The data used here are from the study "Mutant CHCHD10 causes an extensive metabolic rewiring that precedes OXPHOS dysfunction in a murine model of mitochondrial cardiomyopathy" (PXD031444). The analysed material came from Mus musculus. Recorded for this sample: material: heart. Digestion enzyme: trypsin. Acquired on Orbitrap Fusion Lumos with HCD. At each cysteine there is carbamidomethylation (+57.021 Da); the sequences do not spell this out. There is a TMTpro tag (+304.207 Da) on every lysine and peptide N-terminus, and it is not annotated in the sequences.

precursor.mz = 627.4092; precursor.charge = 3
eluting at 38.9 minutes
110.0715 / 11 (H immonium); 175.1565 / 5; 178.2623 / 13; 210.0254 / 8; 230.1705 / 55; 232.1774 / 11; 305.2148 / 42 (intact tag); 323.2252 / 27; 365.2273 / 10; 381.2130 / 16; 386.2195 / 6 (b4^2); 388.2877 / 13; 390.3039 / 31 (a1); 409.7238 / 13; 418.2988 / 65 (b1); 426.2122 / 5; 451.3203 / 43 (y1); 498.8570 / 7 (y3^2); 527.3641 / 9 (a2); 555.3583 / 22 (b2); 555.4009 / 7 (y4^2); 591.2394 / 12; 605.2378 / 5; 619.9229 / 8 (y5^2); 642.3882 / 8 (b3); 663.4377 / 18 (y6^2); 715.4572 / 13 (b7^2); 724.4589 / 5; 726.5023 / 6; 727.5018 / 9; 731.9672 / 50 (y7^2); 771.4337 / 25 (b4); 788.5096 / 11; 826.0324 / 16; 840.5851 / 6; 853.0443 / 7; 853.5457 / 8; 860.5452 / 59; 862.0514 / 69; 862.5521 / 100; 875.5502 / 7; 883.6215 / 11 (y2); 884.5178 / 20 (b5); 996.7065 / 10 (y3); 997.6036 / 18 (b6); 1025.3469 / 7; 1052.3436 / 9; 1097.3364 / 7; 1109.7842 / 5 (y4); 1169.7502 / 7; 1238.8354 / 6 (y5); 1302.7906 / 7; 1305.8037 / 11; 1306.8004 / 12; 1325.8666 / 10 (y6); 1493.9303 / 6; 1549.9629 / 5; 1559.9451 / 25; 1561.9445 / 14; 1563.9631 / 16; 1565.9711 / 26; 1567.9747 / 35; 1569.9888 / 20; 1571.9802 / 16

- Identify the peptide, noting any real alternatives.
  IHSEILKK (99%)

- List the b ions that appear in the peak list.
  b1, b2, b3, b4, b5, b6 and b7.